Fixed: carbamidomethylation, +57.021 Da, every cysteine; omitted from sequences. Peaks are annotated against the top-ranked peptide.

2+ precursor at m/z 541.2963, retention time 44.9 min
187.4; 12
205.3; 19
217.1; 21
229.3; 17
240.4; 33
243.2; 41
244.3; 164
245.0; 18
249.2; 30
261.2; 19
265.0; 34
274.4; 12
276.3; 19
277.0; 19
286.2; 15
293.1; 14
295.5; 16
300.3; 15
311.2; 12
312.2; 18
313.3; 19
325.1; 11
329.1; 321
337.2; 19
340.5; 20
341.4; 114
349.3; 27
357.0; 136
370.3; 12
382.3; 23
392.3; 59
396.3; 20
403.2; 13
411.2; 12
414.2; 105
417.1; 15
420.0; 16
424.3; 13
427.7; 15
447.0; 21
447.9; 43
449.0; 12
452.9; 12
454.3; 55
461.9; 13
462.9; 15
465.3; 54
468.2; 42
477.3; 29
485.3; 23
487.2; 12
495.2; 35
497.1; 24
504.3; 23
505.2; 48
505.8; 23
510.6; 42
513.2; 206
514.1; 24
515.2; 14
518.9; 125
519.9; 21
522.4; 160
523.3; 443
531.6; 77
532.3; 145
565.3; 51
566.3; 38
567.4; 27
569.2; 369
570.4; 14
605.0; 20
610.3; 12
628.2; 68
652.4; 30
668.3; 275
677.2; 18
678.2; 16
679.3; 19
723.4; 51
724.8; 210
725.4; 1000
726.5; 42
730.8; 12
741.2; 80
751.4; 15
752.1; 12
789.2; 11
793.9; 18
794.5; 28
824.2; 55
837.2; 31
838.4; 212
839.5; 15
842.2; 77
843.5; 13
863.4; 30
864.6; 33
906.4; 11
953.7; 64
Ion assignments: {"341.4": "y3 +TSK[Label:13C(6)]", "454.3": "y4 +L", "569.2": "y5 +D", "668.3": "y6 +V", "725.4": "y7 +G", "838.4": "y8 +L", "244.3": "b3 +AGD", "357.0": "b4 +L", "414.2": "b5 +G", "513.2": "b6 +V", "628.2": "b7 +D", "741.2": "b8 +L", "495.2": "b6-H2O", "723.4": "b8-H2O", "824.2": "b9-H2O", "329.1": "a4", "532.3": "precursor-H2O^2", "514.1": "b6 iso1", "570.4": "y5 iso1", "726.5": "y7 iso1", "839.5": "y8 iso1"}
Candidate: AGDLGVDLTSK[Label:13C(6)], probability 99%
Modifications: a heavy SILAC label on K11
Molecular formula: C39[13C]6H78N12O18
Theoretical neutral mass: 1080.5758 Da
Intensity explained: 56%
Bond coverage: 6 of 10
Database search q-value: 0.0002
Species: Mus musculus
Order not fixed by the main ion series: A1-D3, T9-K11

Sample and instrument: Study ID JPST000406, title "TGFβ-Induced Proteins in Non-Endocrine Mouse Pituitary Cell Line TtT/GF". The analysed material came from Mus musculus. Recorded for this sample: strain: TtT/GF; material: cultured cells; silac mix: vehicle (light) and SB431542 TGFβ receptor I inhibitor (heavy); fraction: fraction 2. For digestion, trypsin was used. Mass spectrometer: LTQ Orbitrap. Fragment tolerance: 0.5 m/z.